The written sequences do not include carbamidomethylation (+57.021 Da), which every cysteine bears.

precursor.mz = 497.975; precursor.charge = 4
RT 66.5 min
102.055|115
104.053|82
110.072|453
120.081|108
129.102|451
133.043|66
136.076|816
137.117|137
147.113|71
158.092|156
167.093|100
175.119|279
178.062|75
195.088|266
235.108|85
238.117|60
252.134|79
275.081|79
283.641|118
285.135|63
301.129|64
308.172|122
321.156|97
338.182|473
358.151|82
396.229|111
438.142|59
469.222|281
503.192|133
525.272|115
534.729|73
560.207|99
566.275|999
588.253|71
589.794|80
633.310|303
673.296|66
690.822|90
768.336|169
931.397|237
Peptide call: NAKCNYLGHYSDPMYR
Conf.: 99%
Molecular formula: C86H125N25O26S2
Backbone bonds with an ion: 8 of 15
Source protein: Thrombospondin-1 (THBS1, P07996)
Taxon: Homo sapiens
Labelled peaks:
102.055|115 ?
104.053|82 imm. M
110.072|453 imm. H
120.081|108 ?
129.102|451 ?
133.043|66 imm. C(cam)
136.076|816 imm. Y
137.117|137 ?
147.113|71 ?
158.092|156 a2+
167.093|100 int. GH-CO
175.119|279 y1+
178.062|75 ?
195.088|266 int. GH
235.108|85 ?
238.117|60 ?
252.134|79 ?
275.081|79 int. CN
283.641|118 y4++
285.135|63 ?
301.129|64 int. HY
308.172|122 int. LGH
321.156|97 y2-NH3+
338.182|473 y2+
358.151|82 int. GHY
396.229|111 ?
438.142|59 int. CNY
469.222|281 y3+
503.192|133 ?
525.272|115 ?
534.729|73 y8++
560.207|99 ?
566.275|999 y4+
588.253|71 b5+
589.794|80 ?
633.310|303 ?
673.296|66 ?
690.822|90 ?
768.336|169 y6+
931.397|237 y7+

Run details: The sample was prepared from Homo sapiens. Peptides were generated by digestion with trypsin. Spectra were acquired by HCD fragmentation.